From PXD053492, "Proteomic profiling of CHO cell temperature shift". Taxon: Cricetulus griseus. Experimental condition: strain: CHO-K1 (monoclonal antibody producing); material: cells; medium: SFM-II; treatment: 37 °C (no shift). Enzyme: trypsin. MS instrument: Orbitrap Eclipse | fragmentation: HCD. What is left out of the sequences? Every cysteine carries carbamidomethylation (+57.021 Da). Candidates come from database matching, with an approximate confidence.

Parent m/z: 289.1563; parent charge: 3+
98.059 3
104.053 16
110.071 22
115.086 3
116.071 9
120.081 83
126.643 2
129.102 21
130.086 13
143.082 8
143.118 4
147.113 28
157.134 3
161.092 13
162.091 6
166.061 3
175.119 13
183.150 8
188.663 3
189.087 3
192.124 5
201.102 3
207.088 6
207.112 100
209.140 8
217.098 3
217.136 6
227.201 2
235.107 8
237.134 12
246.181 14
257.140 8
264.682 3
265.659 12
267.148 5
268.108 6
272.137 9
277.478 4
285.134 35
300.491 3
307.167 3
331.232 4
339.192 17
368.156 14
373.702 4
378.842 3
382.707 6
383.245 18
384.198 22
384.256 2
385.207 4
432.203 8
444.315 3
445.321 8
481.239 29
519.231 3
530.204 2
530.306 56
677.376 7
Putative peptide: TSFFHVK - secure
Calculated mass: 864.4494 Da
Intensity explained: 67%
Bond coverage: 6 of 6
Protein match: AP-2 complex subunit mu (Ap2m1, A0A8C2LUE8)
Neutral mass: 864.447 Da
Stretches of unproven order: none
Peak annotations:
110.071,imm. H
120.081,imm. F
129.102,y1-H2O
130.086,y1-NH3
147.113,y1
161.092,a2
189.087,b2
192.124,y3++
207.112,internal SF-CO
209.140,internal HV-CO
217.098,internal SF-H2O
235.107,internal SF
237.134,internal HV
246.181,y2
257.140,internal FH-CO
265.659,y4++
285.134,internal FH
339.192,y5++
373.702,y6-H2O++
382.707,y6++
432.203,internal FFH
519.231,internal SFFH
530.306,y4
677.376,y5